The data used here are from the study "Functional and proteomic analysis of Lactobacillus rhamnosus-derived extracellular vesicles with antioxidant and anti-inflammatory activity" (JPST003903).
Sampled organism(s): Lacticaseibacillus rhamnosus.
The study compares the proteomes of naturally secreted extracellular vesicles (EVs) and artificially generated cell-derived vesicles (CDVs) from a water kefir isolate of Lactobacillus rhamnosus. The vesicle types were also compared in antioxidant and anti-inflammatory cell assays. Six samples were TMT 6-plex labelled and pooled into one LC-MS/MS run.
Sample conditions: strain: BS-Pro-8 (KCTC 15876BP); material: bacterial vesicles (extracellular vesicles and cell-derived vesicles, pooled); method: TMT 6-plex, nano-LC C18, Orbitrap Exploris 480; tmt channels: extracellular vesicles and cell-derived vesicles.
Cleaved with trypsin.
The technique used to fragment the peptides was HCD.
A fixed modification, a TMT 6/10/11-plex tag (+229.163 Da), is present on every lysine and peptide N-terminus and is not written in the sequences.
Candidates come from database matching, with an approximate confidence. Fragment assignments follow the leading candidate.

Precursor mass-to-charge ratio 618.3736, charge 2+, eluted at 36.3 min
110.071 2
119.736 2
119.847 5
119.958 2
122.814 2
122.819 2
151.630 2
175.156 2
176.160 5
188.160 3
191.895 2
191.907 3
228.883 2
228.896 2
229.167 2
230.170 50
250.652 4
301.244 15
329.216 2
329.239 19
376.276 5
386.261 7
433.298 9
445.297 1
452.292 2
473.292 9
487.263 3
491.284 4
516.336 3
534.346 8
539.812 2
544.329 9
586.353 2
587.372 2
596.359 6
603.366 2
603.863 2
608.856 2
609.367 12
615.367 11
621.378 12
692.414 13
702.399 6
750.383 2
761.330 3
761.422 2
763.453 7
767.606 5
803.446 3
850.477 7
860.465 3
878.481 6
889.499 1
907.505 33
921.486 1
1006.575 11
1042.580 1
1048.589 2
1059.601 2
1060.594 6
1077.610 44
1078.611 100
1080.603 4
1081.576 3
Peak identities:
mz,ion
376.276,y1
433.298,y2
534.346,y3
621.378,y4
692.414,y5
763.453,y6
850.477,y7
907.505,y8
329.239,b1
386.261,b2
473.292,b3
544.329,b4
615.367,b5
702.399,b6
803.446,b7
860.465,b8
516.336,y3-H2O
603.366,y4-H2O
889.499,y8-H2O
301.244,a1
445.297,a3
587.372,a5
609.367,precursor-H2O++
230.170,cleaved tag
Putative IDs:
  VGSAASTGK | 99%
Modifications: only the fixed ones
Elemental formula: C47[13C]8H96N12[15N]2O17
Mass error: +3.2 ppm
Matched intensity: 49%
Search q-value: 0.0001